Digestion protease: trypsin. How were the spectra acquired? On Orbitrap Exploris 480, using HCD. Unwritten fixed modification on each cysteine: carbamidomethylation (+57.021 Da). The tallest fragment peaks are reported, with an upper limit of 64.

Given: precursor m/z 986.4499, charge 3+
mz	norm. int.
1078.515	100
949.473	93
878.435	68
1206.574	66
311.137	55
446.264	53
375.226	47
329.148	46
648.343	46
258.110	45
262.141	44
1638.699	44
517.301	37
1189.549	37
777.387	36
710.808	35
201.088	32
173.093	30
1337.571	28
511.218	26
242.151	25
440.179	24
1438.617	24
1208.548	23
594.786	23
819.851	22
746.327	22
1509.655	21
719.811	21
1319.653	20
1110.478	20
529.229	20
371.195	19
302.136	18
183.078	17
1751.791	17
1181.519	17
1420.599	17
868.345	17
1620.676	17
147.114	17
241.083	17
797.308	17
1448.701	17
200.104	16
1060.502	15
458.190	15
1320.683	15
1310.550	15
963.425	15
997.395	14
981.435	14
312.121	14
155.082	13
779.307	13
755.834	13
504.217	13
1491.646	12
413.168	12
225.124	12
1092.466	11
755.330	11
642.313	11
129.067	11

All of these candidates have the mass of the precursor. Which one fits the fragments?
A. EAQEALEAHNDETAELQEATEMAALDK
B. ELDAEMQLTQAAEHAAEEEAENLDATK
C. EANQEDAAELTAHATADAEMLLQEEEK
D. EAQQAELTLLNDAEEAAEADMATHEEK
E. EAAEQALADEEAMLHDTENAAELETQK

A = EAQEALEAHNDETAELQEATEMAALDK. b and y ions matched to peaks: 26 for A, 1 for B, 2 for C, 3 for D and 3 for E.

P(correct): 99%
Identified fragments: 147.114 y1 | 173.093 a2 | 183.078 b2-H2O | 200.104 int(AQ) | 201.088 b2 | 242.151 int(LQ) | 258.110 int(QE) | 262.141 y2 | 302.136 int(ETA) | 311.137 b3-H2O | 312.121 b3-NH3 | 329.148 b3 | 371.195 int(ELQ) | 375.226 y3 | 440.179 b4-H2O | 446.264 y4 | 458.190 b4 | 511.218 b5-H2O | 517.301 y5 | 529.229 b5 | 594.786 y11-H2O++ | 642.313 b6 | 648.343 y6 | 710.808 b13-H2O++ | 719.811 b13++ | 746.327 b14-H2O++ | 755.330 b14++ | 755.834 b14++ 13C | 777.387 y7 | 819.851 b15++ | 878.435 y8 | 949.473 y9 | 981.435 y18-NH3++ | 1060.502 y10-H2O | 1078.515 y10 | 1189.549 y11-NH3 | 1206.574 y11 | 1319.653 y12 | 1337.571 b12 | 1420.599 b13-H2O | 1438.617 b13 | 1448.701 y13 | 1491.646 b14-H2O | 1509.655 b14 | 1620.676 b15-H2O | 1638.699 b15 | 1751.791 b16